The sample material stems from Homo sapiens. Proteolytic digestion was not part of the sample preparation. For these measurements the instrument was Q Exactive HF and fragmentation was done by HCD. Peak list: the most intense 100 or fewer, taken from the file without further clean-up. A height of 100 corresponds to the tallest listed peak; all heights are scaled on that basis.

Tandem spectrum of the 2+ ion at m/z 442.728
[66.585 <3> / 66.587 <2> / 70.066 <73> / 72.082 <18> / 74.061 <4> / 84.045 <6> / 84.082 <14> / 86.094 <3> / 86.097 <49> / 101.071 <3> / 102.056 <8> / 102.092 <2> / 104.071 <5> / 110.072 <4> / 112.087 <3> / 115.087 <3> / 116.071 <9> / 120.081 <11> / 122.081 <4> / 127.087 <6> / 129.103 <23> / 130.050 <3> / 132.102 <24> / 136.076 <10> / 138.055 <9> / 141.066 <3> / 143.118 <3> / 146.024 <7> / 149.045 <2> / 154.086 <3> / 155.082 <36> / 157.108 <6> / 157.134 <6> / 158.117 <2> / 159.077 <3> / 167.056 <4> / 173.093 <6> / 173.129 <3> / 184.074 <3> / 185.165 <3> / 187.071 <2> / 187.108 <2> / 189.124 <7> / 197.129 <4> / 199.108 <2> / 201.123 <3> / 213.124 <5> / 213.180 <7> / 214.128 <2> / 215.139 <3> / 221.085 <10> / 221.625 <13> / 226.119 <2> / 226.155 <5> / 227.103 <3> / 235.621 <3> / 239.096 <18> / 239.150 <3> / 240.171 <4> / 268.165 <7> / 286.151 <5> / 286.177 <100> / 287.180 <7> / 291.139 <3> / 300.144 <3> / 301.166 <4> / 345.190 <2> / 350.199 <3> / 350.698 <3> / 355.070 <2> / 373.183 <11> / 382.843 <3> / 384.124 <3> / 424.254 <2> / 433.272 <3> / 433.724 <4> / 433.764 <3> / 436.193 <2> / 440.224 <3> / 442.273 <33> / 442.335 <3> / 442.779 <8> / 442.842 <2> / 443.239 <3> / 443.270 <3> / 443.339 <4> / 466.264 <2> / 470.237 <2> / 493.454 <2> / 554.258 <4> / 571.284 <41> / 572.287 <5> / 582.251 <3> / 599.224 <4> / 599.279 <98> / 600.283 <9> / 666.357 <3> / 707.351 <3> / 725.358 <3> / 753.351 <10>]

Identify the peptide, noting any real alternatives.
RESPEPGL (secure, 98%)

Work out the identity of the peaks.
mz,ion
132.102,y1
189.124,y2
286.177,y3
286.151,b2
373.183,b3
470.237,b4
235.621,b4^2
599.279,b5
300.144,b5^2
753.351,b7
268.165,y3-H2O
582.251,b5-NH3
291.139,b5-H2O^2
345.190,a3
571.284,a5
725.358,a7
433.724,prec-H2O^2
127.087,PG-CO internal
155.082,PG internal
199.108,PE-CO internal
227.103,PE internal
70.066,Imm-P
84.045,Imm-E-H2O
86.097,Imm-L/I
102.056,Imm-E
112.087,Imm-R-NH3
287.180,y3 isotope
572.287,a5 isotope
600.283,b5 isotope

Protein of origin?
TBC1 domain family member 4 (TBC1D4, O60343), residues 403 to 410.

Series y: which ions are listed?
y1, y2 and y3.

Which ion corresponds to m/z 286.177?
mz=286.177; ion=y3; description=the last 3 residues (PGL), charge 1+